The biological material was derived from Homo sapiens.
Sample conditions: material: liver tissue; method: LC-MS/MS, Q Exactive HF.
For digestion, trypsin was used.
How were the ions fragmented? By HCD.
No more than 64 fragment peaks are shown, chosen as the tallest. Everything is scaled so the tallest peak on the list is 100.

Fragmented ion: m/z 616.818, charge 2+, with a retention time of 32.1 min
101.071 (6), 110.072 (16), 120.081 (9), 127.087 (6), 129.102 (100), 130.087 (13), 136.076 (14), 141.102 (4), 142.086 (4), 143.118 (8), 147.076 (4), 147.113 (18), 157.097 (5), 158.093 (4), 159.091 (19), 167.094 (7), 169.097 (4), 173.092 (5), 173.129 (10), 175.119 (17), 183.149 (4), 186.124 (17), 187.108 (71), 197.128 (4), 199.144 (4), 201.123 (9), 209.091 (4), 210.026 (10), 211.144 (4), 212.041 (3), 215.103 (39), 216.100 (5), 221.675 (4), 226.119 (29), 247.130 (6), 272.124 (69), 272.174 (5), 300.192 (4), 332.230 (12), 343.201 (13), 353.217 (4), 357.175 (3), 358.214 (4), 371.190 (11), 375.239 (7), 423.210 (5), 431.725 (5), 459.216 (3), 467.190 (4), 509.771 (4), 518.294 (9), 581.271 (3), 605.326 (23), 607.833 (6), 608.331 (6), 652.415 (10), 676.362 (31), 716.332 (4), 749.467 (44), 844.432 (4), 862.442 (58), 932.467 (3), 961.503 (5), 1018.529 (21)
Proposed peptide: N[+0.9840]VGVWASGEGKK
How sure: high, 99%
Modified residues: deamidation on N1; Matched intensity: 64%; Bond coverage: 8 of 11; Source protein: 4-hydroxy-2-oxoglutarate aldolase, mitochondrial (HOGA1, Q86XE5); Position in protein: 21-32; Protein's organism: Homo sapiens; Residues the ladder does not order: N1-V2, G8-E9, G10-K11
Peak assignments:
  129.102 y1-H2O
  130.087 y1-NH3
  147.113 y1
  157.097 internal VG
  159.091 W immonium
  186.124 internal GK
  187.108 a2
  215.103 b2
  216.100 internal ASG
  272.124 b3
  332.230 y3
  343.201 a4
  371.190 b4
  423.210 y8-NH3^2
  431.725 y8^2
  509.771 y10^2
  518.294 y5
  605.326 y6
  676.362 y7
  844.432 y8-H2O
  862.442 y8
  961.503 y9
  1018.529 y10